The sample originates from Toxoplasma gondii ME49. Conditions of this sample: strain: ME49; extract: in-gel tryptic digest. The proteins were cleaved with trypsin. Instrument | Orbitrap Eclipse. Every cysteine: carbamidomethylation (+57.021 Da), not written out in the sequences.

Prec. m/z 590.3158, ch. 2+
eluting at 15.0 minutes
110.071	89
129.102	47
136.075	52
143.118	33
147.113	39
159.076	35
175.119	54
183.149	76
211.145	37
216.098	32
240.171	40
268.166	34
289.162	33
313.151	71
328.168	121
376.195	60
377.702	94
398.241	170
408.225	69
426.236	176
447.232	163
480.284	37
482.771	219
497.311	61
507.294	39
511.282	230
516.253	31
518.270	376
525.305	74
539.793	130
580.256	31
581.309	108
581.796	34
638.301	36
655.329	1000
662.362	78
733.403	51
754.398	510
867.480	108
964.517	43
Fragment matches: y1 = 175.119, y3 = 289.162, y4 = 376.195, y5 = 447.232, y6 = 518.270, y7 = 655.329, y7^2 = 328.168, y8 = 754.398, y8^2 = 377.702, y9 = 867.480, y10^2 = 482.771, y11^2 = 511.282, y12^2 = 539.793, b2 = 159.076, b3 = 216.098, b4 = 313.151, b5 = 426.236, b6 = 525.305, b7 = 662.362, b8 = 733.403, y7-NH3 = 638.301, b5-H2O = 408.225, b6-H2O = 507.294, a5 = 398.241, a6 = 497.311, parent-H2O^2 = 581.309, PI-CO internal = 183.149, PI internal = 211.145, GPI internal = 268.166, immonium H = 110.071
Suggested sequence: TGGPIVHAASGGR - very high
Chemical formula: C49H82N18O16
Mass error: +1.2 ppm
Matched intensity: 92%
Backbone bonds with an ion: 11 of 12
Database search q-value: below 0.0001
Neutral mass: 1178.617 Da